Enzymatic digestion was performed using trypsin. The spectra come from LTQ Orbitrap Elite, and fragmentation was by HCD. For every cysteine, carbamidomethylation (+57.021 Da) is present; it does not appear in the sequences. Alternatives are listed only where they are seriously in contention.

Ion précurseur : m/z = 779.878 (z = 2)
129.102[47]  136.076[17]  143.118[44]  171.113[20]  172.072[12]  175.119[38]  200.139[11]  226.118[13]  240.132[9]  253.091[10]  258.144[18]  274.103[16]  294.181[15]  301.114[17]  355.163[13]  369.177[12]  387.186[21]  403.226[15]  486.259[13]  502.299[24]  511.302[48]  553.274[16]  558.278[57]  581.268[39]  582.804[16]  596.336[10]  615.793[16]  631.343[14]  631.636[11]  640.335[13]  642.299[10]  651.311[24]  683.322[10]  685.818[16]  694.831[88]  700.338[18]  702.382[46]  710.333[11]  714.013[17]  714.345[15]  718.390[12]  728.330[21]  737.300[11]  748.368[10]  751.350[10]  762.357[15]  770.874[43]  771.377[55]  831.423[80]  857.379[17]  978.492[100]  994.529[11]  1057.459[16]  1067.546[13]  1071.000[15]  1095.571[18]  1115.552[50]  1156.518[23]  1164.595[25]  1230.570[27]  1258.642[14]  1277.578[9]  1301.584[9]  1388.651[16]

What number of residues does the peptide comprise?
The peptide has 14 residues.

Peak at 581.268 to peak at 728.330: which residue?
A residue mass of 147.068, that of phenylalanine (F), matches the observed gap of 147.062.

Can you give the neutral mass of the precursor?
That works out to 1557.741 Da: (m/z − 1.00728) × 2.

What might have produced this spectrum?
GISADHFEAEVVER, probability 0.99

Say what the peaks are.
ion	m/z
y8	978.492
y12++	694.831
y7	831.423
y9++	558.278
p-NH3++	771.377
y9	1115.552
y6	702.382
a2	143.118
p-H2O++	770.874
b6	581.268
y1	175.119
y10	1230.570
y11++	651.311
y4	502.299
b11	1156.518
ISAD internal	387.186
b7	728.330
b2	171.113
b3	258.144
a7	700.338
b8	857.379
y12-H2O++	685.818
a6	553.274
y12	1388.651
y10++	615.793
SAD internal	274.103
b10	1057.459
y3	403.226
y5	631.343
b7-H2O	710.333
y11-H2O++	642.299
DH internal	253.091
b3-H2O	240.132

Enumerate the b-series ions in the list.
b2, b3, b6, b7, b8, b10 and b11.

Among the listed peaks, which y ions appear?
y1, y3, y4, y5, y6, y7, y8, y9, y10, y11 and y12.

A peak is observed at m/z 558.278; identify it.
For m/z 558.278, the assignment is y9++: the last 9 residues (HFEAEVVER), charge 2+.

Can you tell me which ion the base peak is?
At m/z 978.492 the ion is y8, which denotes the last 8 residues (FEAEVVER), charge 1+.